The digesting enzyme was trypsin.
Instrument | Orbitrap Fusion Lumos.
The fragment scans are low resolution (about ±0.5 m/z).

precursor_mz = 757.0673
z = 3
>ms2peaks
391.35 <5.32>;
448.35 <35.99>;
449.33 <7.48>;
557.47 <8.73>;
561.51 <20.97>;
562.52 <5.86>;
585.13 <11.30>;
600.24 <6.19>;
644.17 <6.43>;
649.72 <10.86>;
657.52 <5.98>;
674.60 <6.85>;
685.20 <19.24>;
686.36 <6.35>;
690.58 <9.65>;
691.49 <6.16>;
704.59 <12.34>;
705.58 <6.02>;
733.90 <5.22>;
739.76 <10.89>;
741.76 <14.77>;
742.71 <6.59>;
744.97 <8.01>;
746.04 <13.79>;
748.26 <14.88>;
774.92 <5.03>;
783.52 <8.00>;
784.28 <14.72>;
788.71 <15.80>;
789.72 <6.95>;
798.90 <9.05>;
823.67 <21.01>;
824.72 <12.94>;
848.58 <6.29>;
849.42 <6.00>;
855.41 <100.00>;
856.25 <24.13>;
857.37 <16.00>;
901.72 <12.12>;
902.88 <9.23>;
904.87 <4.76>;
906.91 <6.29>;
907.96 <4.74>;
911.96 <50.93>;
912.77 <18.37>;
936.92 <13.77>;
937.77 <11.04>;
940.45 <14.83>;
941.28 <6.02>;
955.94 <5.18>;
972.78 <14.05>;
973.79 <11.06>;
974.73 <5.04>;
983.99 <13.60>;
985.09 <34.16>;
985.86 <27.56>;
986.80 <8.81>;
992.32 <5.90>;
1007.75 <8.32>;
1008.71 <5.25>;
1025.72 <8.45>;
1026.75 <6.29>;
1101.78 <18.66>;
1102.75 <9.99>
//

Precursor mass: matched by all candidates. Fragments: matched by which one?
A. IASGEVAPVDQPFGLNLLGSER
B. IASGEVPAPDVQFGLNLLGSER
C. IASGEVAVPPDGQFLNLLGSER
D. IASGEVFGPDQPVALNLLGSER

Option D. Looking at matched b and y ions, we get 10 for A, 10 for B, 10 for C and 14 for D.

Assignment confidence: almost certain
Ions assigned: 391.35 y3; 448.35 y4; 449.33 y4 iso1; 557.47 b6; 561.51 y5; 562.52 y5 iso1; 585.13 y11^2; 600.24 b12^2; 649.72 b13^2; 657.52 y6-NH3; 674.60 y6; 685.20 b14^2; 704.59 b7; 705.58 b7 iso1; 741.76 b15^2; 783.52 y15^2; 788.71 y7; 798.90 b16^2; 855.41 b17^2; 901.72 y8; 906.91 y17^2; 911.96 b18^2; 940.45 b19^2; 972.78 y9; 973.79 y9 iso1; 983.99 b20^2; 1101.78 b11; 1102.75 b11 iso1